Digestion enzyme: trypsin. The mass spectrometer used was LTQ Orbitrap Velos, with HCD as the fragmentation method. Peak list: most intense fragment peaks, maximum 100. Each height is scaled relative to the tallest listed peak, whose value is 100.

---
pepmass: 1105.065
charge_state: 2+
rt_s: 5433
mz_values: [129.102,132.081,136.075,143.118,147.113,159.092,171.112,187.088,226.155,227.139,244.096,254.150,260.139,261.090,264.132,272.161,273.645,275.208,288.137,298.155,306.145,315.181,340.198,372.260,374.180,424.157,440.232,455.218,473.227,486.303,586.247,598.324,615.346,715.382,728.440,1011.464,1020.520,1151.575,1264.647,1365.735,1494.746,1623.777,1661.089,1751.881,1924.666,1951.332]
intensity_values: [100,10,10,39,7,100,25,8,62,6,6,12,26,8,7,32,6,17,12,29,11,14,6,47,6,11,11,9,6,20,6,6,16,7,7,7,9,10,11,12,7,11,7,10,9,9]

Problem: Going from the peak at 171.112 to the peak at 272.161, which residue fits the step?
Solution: Here the gap is 101.049, a match for threonine (T) with its residue mass of 101.048.

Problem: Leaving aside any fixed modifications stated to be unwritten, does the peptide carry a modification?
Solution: No, there is none to report.

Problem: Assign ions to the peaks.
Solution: y1 147.113, y2 275.208, y3 372.260, y4 486.303, y5 615.346, y6 728.440, y8 1020.520, y9 1151.575, y10 1264.647, y12 1494.746, y13 1623.777, y14 1751.881, b2 171.112, b3 272.161, b6 715.382, y1-H2O 129.102, y5-NH3 598.324, b3-H2O 254.150, b4-H2O 440.232, a2 143.118, int PK 226.155, int TW-CO 260.139, int ME 261.090, int TW 288.137, int WK 315.181, int NPK 340.198, int MEY 424.157, int EETL 473.227, immonium Y 136.075, immonium W 159.092

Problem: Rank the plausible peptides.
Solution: GITWKEETLMEYLENPKK
Confidence: 99%

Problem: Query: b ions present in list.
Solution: b2, b3 and b6.